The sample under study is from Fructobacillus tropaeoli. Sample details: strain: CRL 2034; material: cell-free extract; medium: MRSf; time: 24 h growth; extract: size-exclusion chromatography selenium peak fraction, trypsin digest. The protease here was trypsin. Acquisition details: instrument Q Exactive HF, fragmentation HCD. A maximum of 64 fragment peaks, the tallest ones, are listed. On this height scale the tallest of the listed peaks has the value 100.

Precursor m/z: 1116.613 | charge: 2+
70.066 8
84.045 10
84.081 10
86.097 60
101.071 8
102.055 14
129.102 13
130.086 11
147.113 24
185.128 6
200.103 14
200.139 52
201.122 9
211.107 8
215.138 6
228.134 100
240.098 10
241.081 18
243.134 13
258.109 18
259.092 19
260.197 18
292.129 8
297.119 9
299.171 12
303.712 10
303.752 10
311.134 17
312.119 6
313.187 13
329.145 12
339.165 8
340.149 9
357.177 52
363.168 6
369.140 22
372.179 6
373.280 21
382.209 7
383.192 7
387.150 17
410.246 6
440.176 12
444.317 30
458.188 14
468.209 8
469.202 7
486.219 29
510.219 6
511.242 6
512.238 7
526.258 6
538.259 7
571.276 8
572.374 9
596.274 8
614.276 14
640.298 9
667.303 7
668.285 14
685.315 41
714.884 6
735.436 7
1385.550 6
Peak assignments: 147.113 (y1), 260.197 (y2), 373.280 (y3), 444.317 (y4), 572.374 (y5), 735.436 (y6), 228.134 (b2), 357.177 (b3), 486.219 (b4), 614.276 (b5), 685.315 (b6), 129.102 (y1-H2O), 130.086 (y1-NH3), 211.107 (b2-NH3), 339.165 (b3-H2O), 340.149 (b3-NH3), 468.209 (b4-H2O), 667.303 (b6-H2O), 668.285 (b6-NH3), 200.139 (a2), 185.128 (int AI), 200.103 (int QA), 201.122 (int IS), 215.138 (int LE-CO), 240.098 (int EQ-H2O), 241.081 (int EE-H2O), 243.134 (int LE), 258.109 (int EQ), 259.092 (int EE), 292.129 (int YQ), 311.134 (int EQA-H2O), 313.187 (int QAI), 329.145 (int EQA), 363.168 (int YQA), 369.140 (int EEQ-H2O), 372.179 (int LEE), 387.150 (int EEQ), 458.188 (int EEQA), 84.045 (immonium E-H2O), 84.081 (immonium K-NH3), 86.097 (immonium L/I), 101.071 (immonium Q), 102.055 (immonium E)
Candidate peptides:
- NLEEQAISLIGTDIYQALIK, 0.99
Mods: none
Monoisotopic mass: 2231.2049 Da
Residues the ladder does not order: N1-L2, I7-I14